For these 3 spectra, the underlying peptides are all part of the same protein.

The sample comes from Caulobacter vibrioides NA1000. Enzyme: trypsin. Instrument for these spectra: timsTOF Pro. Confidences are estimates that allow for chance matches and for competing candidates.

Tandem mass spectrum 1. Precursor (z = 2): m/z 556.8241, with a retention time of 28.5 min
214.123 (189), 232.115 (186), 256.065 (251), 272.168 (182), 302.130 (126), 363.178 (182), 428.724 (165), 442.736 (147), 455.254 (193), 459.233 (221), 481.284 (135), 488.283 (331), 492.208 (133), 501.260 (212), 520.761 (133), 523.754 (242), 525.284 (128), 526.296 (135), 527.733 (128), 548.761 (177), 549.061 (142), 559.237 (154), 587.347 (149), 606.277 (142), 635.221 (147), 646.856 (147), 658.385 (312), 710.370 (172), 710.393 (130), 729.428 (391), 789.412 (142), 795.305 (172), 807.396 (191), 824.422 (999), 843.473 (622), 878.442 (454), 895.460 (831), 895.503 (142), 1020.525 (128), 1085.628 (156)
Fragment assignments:
| m/z | ion |
|---|---|
| 843.47 | y8 |
| 729.43 | y7 |
| 488.28 | y4 |
| 658.39 | y6 |
| 455.25 | b5 |
| 587.35 | y5 |
| 526.30 | b6 |
What it could be:
* VAVNAAVALER, 0.99

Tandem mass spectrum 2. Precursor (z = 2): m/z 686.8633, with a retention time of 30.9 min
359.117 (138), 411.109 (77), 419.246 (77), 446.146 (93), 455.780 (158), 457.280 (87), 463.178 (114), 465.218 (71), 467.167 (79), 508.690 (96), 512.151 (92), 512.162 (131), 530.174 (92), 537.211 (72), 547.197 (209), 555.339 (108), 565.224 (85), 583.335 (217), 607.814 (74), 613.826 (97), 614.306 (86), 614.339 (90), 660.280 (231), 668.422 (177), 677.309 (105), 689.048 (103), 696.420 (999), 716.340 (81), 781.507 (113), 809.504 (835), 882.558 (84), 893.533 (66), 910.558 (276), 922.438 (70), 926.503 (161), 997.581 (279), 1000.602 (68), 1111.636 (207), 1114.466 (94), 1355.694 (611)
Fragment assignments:
| m/z | ion |
|---|---|
| 696.42 | b6 |
| 809.50 | b7 |
| 997.58 | b9 |
| 910.56 | b8 |
| 660.28 | y6-NH3 |
| 583.34 | b5 |
| 547.20 | y5-NH3 |
| 1111.64 | b10 |
| 668.42 | a6 |
| 455.78 | b8^2 |
| 359.12 | y3-NH3 |
| 463.18 | y4 |
| 781.51 | a7 |
| 555.34 | a5 |
| 677.31 | y6 |
| 446.15 | y4-NH3 |
| 457.28 | int VMII |
| 882.56 | a8 |
| 893.53 | b8-NH3 |
What it could be:
* VRPVMIITSNNE, 0.99

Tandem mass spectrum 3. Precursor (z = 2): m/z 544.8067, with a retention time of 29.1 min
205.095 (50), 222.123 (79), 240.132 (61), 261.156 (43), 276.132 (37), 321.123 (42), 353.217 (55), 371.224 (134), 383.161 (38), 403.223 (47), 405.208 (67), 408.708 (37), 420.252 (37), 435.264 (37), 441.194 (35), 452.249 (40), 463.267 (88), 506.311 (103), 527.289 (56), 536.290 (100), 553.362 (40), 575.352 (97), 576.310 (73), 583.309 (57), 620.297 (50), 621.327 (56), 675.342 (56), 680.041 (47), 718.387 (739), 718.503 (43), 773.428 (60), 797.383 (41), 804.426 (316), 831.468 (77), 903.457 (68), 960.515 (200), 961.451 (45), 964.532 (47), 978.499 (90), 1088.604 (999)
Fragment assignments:
| m/z | ion |
|---|---|
| 1088.60 | precursor |
| 718.39 | y6 |
| 960.52 | y8 |
| 371.22 | b3 |
| 506.31 | y4 |
| 536.29 | precursor-NH3^2 |
| 831.47 | y7 |
| 240.13 | b2-H2O |
| 583.31 | b5 |
| 621.33 | y5 |
| 353.22 | b3-H2O |
| 435.26 | y3 |
What it could be:
* KELPDAFLR, 0.99

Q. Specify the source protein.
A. ATP-dependent protease subunit (CCNA_01522, A0A0H3C7K1).

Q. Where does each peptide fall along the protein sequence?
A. VAVNAAVALER (19-29), VRPVMIITSNNE (152-163), KELPDAFLR (164-172).

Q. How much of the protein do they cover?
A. 11% of the sequence (32 out of 289 residues).